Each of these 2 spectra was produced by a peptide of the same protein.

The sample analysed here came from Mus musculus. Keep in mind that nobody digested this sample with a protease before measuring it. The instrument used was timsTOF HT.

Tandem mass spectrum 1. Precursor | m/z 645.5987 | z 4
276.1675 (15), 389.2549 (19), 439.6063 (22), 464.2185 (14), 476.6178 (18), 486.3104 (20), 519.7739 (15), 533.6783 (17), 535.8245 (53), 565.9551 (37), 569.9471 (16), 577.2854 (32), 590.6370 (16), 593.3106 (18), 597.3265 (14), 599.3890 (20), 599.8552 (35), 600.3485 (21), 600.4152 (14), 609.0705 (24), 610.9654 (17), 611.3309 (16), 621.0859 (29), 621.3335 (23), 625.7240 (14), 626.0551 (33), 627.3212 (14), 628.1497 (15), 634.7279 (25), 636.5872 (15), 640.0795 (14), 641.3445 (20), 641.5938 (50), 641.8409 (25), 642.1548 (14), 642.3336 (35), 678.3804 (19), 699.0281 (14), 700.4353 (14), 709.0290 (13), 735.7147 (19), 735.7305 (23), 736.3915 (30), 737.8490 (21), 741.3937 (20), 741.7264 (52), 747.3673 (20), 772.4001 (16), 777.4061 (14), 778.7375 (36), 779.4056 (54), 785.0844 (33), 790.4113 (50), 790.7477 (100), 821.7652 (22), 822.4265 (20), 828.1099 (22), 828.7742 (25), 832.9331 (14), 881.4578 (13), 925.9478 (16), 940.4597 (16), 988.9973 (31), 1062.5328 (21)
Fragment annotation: 519.77 = y9++ | 577.29 = y10++ +D | 940.46 = y17++ | 627.32 = y17+++ | 741.39 = y20+++ +KLT | 790.41 = y21+++ +F | 828.11 = y22+++ +L | 621.33 = y22++++ | 486.31 = b4 | 599.39 = b5 +L | 700.44 = b6 +T | 535.82 = b10++ | 599.86 = b11++ +Q | 735.71 = b20+++ | 778.74 = b21+++ +E | 641.34 = parent-NH3++++ | 389.25 = LFK internal | 641.59 = parent-NH3++++ M+1 | 641.84 = parent-NH3++++ M+2 | 741.73 = y20+++ M+1 | 790.75 = y21+++ M+1
Top hit: PLFKLTGQGKQIDDAMRSFAEKV (confidence 0.99)

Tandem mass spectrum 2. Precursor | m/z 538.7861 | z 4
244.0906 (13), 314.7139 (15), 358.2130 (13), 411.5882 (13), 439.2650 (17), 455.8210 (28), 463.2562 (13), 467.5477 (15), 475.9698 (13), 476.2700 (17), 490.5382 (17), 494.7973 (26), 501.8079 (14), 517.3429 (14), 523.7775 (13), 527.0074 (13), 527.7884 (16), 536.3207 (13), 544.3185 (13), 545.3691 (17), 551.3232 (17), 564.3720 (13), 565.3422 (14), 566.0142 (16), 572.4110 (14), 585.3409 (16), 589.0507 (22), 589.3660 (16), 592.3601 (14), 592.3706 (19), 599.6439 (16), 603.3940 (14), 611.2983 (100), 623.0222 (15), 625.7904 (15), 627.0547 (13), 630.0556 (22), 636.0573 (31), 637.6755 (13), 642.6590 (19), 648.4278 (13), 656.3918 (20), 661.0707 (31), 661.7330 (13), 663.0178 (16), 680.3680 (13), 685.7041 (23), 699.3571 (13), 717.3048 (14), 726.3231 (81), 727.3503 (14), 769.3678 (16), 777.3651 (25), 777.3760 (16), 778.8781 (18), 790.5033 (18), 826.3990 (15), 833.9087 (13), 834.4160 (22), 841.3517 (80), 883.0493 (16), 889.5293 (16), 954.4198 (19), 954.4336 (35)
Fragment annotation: 611.30 = y5 | 726.32 = y6 +D | 841.35 = y7 +D | 954.43 = y8 +I | 777.38 = y14++ | 833.91 = y15++ +L | 685.70 = y18+++ +LFK | 358.21 = b3 +PLF | 656.39 = b12++ | 476.27 = b13+++ +D | 663.02 = b18+++ | 625.79 = y11-NH3++ | 463.26 = b9-NH3++ | 834.42 = y15++ M+1
Top hit: PLFKLTGQGKQIDDAMRSF (confidence 0.99)

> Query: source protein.
AMP deaminase 1 (Ampd1, Q3V1D3).

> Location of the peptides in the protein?
PLFKLTGQGKQIDDAMRSF (2-20), PLFKLTGQGKQIDDAMRSFAEKV (2-24).

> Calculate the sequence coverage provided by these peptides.
That is 23 of 745 residues, so 3%.